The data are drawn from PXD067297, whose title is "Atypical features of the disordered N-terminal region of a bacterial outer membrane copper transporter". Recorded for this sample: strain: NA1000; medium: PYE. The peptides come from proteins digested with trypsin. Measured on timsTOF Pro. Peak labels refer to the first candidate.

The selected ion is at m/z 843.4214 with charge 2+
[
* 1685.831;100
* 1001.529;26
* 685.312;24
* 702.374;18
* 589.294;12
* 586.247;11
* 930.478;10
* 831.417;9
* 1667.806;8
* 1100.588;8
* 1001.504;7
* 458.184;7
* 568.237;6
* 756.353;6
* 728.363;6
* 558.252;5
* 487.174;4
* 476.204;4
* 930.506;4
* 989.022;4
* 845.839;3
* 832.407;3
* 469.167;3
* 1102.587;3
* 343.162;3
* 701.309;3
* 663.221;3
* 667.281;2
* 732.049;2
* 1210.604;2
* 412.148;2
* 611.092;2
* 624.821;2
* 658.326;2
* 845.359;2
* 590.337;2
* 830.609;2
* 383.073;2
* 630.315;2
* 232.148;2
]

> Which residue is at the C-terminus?
Arginine, i.e. R.

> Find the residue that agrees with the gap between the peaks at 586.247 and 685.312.
The difference is 99.065, which corresponds to valine (V), residue mass 99.068.

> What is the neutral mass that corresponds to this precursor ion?
Multiplying (m/z − 1.00728) by 2 gives a neutral mass of 1684.828 Da.

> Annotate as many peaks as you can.
343.162 = b4 | 458.184 = b5 | 476.204 = y4 | 558.252 = a7 | 568.237 = b7-18 | 586.247 = b7 | 589.294 = y5 | 685.312 = b8 | 702.374 = y6 | 728.363 = y14-17(2+) | 756.353 = b9 | 831.417 = y7 | 930.478 = y8 | 1001.529 = y9 | 1100.588 = y10 | 1685.831 = p

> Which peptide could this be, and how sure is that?
1) VGGEDGAVAVELLDEGR [0.99]

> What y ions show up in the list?
y4, y5, y6, y7, y8, y9 and y10.

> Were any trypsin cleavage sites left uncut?
No missed cleavages.

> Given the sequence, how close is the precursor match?
Referenced to the computed m/z of 843.4207, the error is +0.9 ppm.